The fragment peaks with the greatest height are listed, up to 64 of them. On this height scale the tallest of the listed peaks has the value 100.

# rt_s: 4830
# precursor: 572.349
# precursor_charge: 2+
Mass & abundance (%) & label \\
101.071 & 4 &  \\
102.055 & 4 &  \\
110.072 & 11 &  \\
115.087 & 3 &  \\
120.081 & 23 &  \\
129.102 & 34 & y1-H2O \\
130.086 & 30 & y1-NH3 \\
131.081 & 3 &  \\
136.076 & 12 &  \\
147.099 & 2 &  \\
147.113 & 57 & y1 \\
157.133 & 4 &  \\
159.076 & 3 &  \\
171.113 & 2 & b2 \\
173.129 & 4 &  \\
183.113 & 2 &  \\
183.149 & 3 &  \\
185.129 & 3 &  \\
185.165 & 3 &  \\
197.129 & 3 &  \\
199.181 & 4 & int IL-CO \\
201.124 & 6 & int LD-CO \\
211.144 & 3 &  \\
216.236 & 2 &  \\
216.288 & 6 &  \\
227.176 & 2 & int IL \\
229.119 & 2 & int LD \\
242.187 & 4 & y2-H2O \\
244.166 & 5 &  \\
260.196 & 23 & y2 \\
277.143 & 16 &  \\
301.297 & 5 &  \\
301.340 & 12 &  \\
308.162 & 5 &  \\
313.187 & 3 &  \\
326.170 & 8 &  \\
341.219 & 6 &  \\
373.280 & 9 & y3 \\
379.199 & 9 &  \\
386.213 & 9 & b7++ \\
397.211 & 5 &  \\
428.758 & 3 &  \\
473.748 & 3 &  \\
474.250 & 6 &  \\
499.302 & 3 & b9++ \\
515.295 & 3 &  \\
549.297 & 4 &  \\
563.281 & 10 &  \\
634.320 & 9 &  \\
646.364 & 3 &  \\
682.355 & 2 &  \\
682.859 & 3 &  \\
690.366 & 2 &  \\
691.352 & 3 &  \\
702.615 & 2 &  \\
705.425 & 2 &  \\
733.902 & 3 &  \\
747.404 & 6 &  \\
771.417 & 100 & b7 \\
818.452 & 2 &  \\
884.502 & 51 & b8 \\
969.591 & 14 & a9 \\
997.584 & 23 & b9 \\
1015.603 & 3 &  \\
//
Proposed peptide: LGRICLDILK
Certainty: 90%
Next best: nothing close
Calculated monoisotopic mass: 1142.6846 Da
Bonds covered: 4 of 9
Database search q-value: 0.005
Protein match: Ubiquitin-conjugating enzyme E2 N (Ube2n, P61089)
Measured neutral mass: 1142.683 Da
Stretches of unproven order: L1-G2, R3-D7

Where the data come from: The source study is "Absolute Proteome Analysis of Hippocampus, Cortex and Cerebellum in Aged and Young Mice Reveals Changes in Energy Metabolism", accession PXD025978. The sample analysed here came from Mus musculus. Sample conditions: strain: C57BL/10J; extract: SDS lysate, MED FASP LysC and trypsin digest. Proteins were cut into peptides with trypsin. Mass spectrometer Q Exactive HF, fragmentation HCD.